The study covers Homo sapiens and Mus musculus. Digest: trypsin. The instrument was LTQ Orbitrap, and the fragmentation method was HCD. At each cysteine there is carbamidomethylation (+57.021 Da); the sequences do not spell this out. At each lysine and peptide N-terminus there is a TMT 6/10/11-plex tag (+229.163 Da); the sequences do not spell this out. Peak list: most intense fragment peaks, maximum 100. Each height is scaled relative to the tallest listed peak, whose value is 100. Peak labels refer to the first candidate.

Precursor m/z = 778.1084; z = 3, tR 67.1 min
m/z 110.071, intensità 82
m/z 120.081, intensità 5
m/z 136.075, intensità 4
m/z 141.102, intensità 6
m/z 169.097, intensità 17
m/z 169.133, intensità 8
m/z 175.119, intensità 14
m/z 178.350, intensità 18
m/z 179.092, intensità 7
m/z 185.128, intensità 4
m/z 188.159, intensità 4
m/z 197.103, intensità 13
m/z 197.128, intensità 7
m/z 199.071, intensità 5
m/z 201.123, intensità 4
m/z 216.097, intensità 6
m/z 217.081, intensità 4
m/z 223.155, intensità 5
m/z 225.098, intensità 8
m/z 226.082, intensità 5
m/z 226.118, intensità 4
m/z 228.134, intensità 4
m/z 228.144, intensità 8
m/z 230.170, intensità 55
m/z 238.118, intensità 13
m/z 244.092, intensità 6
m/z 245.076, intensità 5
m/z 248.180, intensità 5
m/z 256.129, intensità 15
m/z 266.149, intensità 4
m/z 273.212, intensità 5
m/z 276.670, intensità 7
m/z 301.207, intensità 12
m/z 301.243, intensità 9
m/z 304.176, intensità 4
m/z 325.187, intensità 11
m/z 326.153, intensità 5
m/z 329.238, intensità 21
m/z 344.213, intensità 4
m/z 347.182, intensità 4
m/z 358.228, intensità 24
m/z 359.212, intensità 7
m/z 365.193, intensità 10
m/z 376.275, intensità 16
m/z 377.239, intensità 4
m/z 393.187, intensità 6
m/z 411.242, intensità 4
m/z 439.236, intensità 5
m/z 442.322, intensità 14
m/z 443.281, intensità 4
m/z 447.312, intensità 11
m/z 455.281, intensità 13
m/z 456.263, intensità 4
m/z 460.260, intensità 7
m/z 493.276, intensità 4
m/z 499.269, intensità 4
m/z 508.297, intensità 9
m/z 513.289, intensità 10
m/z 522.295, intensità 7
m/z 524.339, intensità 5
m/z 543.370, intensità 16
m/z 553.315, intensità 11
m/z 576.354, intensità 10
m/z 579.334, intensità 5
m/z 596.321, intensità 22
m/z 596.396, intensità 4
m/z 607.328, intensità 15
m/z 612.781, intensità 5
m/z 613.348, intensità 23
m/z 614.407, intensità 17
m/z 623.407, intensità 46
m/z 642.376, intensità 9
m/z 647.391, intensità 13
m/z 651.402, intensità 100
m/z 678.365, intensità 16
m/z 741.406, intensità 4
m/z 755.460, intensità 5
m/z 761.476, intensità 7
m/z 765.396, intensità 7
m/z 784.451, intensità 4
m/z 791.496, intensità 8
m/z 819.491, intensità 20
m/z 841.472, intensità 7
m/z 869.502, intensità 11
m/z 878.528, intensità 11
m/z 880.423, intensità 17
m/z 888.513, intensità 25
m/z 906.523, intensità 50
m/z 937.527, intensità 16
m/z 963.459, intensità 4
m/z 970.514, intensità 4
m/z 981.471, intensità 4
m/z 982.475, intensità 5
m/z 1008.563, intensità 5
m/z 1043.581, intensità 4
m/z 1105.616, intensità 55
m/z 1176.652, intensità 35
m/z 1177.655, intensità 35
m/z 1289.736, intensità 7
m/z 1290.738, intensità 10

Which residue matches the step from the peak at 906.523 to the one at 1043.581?
They sit 137.058 apart, and that matches histidine (H) (residue mass 137.059).

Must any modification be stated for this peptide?
Negative.

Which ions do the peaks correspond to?
y1 +R at 175.119 | y5 at 613.348 | y6 +Q at 741.406 | y8 +PV at 937.527 | y9 +A at 1008.563 | y10 +P at 1105.616 | y10(2+) at 553.315 | y11 +A at 1176.652 | y12 +I at 1289.736 | b1 +A at 301.207 | b2 +G at 358.228 | b3 +P at 455.281 | b5 +PV at 651.402 | b7 +PA at 819.491 | b8 +S at 906.523 | b9 +H at 1043.581 | b9(2+) at 522.295 | y4-NH3 at 499.269 | y5-NH3 at 596.321 | b8-H2O at 888.513 | b9-H2O(2+) at 513.289 | a1 at 273.212 | a5 at 623.407 | a7 at 791.496 | a8 at 878.528 | internal PA-CO at 141.102 | internal PA at 169.097 | internal PV-CO at 169.133 | internal IA at 185.128 | internal SH-CO at 197.103 | internal PV at 197.128 | internal SH at 225.098 | internal QP at 226.118 | internal VQ at 228.134 | internal PAS-H2O at 238.118 | internal PAS at 256.129 | internal PAP at 266.149 | internal PVQ at 325.187 | internal PPM at 326.153 | internal PASH at 393.187 | internal PPMI at 439.236 | internal PAPVQ at 493.276 | H immonium at 110.071 | tag ion at 230.170 | y11 isotope at 1177.655 | y12 isotope at 1290.738

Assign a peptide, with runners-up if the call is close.
- AGPPVPASHIAPAPVQPPMIR - 0.99